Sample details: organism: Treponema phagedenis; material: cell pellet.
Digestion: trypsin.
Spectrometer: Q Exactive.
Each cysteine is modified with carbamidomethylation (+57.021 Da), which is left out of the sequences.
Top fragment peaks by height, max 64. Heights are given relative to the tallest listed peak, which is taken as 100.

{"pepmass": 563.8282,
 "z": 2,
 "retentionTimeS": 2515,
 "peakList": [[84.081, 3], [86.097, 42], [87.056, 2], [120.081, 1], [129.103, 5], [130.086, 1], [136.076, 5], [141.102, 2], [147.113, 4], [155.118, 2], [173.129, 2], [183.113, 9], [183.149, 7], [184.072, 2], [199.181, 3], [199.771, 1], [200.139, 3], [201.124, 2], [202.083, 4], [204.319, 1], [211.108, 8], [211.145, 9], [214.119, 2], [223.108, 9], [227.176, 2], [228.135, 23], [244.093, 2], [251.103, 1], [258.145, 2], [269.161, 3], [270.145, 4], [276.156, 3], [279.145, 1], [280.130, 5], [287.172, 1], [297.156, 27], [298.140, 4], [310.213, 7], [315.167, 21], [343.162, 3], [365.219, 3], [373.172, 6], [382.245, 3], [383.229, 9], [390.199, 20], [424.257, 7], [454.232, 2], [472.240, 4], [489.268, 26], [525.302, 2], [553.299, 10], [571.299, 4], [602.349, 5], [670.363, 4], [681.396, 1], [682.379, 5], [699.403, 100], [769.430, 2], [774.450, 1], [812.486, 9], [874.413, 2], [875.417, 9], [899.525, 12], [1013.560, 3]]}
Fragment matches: 84.081 immonium K-NH3, 86.097 immonium L/I, 87.056 immonium N, 129.103 y1-H2O, 130.086 y1-NH3, 147.113 y1, 173.129 int. SL-CO, 183.113 int. SL-H2O, 183.149 int. LP-CO, 184.072 int. NS-H2O, 200.139 a2, 201.124 int. SL, 202.083 int. NS, 211.108 b2-NH3, 211.145 int. LP, 214.119 int. VN, 228.135 b2, 244.093 int. NE, 258.145 y2-H2O, 276.156 y2, 287.172 a3, 297.156 b3-H2O, 298.140 b3-NH3, 310.213 int. PIV, 315.167 b3, 343.162 int. VNE, 373.172 y3-NH3, 390.199 y3, 424.257 int. PIVN, 472.240 y4-NH3, 489.268 y4, 525.302 b5, 553.299 int. PIVNE, 602.349 y5, 681.396 y6-H2O, 682.379 y6-NH3, 699.403 y6, 812.486 y7, 899.525 y8, 1013.560 y9
Best hit: LNSLPIVNEK (firm)
Mods: none
Calculated mass: 1125.6394 Da
Precursor mass error: +2.2 ppm
Protein match: IMP dehydrogenase (FUT82_03890, A0A0B7H1R5)
Order not shown by the fragments: none